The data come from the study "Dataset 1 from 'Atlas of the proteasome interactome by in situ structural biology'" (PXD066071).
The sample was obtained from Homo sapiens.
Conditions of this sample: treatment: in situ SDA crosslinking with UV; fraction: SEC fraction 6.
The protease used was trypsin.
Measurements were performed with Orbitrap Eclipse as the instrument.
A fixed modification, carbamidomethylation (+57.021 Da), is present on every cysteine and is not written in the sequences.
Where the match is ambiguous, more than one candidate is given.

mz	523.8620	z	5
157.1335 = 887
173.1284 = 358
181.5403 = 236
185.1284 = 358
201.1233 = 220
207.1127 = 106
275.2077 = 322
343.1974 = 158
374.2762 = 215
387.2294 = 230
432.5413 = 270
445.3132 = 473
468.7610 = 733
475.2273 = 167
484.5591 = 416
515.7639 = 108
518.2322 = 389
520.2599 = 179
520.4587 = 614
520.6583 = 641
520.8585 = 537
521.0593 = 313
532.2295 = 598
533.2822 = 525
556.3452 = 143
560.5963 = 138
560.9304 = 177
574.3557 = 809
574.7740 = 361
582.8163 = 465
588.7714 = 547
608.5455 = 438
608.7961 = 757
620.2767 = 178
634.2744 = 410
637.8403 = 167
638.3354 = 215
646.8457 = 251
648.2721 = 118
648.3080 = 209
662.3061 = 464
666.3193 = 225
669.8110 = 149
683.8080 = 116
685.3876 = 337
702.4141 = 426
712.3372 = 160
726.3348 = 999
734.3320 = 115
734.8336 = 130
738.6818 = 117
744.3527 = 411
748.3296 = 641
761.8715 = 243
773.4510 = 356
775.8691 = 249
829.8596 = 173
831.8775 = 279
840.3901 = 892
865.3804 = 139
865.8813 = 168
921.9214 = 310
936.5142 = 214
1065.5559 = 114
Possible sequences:
- AITVFSPDGHLFQVEYAQEAVKK, carrying a calcium ion in place of two protons (+37.947 Da) at an undetermined site 0.90
Observed mass: 2614.274 Da
Assigned peaks: 275.2077 y2, 374.2762 y3, 445.3132 y4, 574.3557 y5, 702.4141 y6, 773.4510 y7, 387.2294 y7^2, 936.5142 y8, 468.7610 y8^2, 1065.5559 y9, 533.2822 y9^2, 582.8163 y10^2, 646.8457 y11^2, 666.3193 y17^3, 744.3527 y19^3, 185.1284 b2, 532.2295 b10^2, 588.7714 b11^2, 662.3061 b12^2, 726.3348 b13^2, 775.8691 b14^2, 840.3901 b15^2, 921.9214 b16^2, 556.3452 y5-H2O, 685.3876 y6-NH3, 343.1974 y6-NH3^2, 637.8403 y11-H2O^2, 638.3354 y11-NH3^2, 831.8775 b15-NH3^2, 157.1335 a2, 520.2599 prec-H2O^5, 520.4587 prec-NH3^5, 173.1284 int(TV-CO), 201.1233 int(TV), 520.6583 prec-NH3^5 13C, 520.8585 prec-NH3^5 13C2, 521.0593 prec-NH3^5 13C3